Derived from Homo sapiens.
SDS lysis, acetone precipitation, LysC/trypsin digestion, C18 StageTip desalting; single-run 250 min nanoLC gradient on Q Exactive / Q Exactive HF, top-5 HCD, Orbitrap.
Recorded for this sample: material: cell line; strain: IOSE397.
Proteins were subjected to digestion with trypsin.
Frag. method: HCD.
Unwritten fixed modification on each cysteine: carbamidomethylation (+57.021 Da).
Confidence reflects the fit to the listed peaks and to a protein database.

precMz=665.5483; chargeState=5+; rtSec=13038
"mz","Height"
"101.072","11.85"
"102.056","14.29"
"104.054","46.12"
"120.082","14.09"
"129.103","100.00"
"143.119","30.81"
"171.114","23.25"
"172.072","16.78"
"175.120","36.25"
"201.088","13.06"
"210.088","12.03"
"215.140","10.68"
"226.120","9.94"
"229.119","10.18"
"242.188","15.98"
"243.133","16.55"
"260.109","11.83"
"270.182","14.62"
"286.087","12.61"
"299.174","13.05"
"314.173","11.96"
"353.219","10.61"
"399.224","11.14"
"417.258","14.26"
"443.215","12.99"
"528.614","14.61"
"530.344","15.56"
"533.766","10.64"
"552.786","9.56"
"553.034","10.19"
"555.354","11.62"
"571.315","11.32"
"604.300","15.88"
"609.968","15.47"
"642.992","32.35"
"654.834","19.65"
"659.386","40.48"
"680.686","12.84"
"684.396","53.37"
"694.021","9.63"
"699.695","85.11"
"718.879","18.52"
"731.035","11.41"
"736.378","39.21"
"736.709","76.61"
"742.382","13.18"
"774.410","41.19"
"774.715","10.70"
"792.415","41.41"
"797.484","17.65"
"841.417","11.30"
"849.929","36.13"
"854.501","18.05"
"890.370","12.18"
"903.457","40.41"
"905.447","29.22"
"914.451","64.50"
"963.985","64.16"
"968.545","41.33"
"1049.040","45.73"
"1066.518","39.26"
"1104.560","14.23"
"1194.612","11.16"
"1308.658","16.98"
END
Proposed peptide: LKLEAELGNMQGLVEDFKNKYEDEINKR
Probability correct: 99%
Molecular formula: C145H235N39O48S
Precursor mass error: +5.5 ppm
Intensity explained: 78%
Backbone bonds with an ion: 23 of 27
From protein: Keratin, type II cytoskeletal 8 (KRT8, P05787)
Species: Homo sapiens
Observed mass: 3322.705 Da
Residues the ladder does not order: L1-K2, L3-A5, N26-K27
Peak assignments: 699.695 = y17+++; 914.451 = y14++; 963.985 = y15++; 684.396 = b6+; 104.054 = imm(M); 1049.040 = y17++; 792.415 = y12++; 968.545 = b9+; 774.410 = y6+; 659.386 = y5+; 903.457 = y7+; 1066.518 = y8+; 175.120 = y1+; 849.929 = y13++; 642.992 = y15+++; 143.119 = internal LG-CO; 905.447 = y14-H2O++; 171.114 = internal LG; 654.834 = y10++; 718.879 = y11++; 854.501 = b8+; 797.484 = b7+; 1308.658 = y10+; 172.072 = internal GN; 243.133 = internal LE; 242.188 = b2+; 530.344 = y4+; 609.968 = y14+++; 270.182 = internal GLV; 528.614 = y12+++; 102.056 = imm(E); 417.258 = y3+; 1104.560 = y18-NH3++; 120.082 = imm(F); 742.382 = y18+++; 201.088 = internal EA; 299.174 = internal QGL; 443.215 = internal LEAE; 680.686 = y16+++; 314.173 = internal LEA; 101.072 = imm(Q); 260.109 = internal MQ; 555.354 = b5+; 841.417 = y13-NH3++; 1194.612 = y9+; 399.224 = internal GLVE; 215.140 = internal LE-CO; 533.766 = y8++; 229.119 = internal VE